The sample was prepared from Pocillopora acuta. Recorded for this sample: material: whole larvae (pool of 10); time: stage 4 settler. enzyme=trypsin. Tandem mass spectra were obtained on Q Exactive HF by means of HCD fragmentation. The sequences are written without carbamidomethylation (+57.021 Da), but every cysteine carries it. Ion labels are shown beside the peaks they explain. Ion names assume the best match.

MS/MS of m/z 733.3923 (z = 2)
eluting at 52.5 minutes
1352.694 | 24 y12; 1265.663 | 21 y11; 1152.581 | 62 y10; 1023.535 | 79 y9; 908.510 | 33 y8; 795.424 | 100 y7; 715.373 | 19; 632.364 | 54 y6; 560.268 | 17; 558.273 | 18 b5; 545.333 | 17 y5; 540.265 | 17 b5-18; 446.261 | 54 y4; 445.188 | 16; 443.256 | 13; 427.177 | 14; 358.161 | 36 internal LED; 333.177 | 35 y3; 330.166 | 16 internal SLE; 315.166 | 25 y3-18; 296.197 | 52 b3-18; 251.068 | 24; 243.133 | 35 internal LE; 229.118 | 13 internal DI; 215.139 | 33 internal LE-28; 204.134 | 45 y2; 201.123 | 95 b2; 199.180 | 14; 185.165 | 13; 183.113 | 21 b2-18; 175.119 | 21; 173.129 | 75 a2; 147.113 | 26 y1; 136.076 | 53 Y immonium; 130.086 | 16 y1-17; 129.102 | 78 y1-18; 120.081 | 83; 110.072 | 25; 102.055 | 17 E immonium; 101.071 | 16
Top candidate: LSLEDIYSVLEGK (confident)
Molecular formula: C66H108N14O23 | Calculated mass: 1464.7712 Da | Error: -0.8 ppm | Intensity explained: 81% | Bonds covered: 12 of 12 | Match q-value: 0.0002 | Measured neutral mass: 1464.770 Da | Order taken from the database: none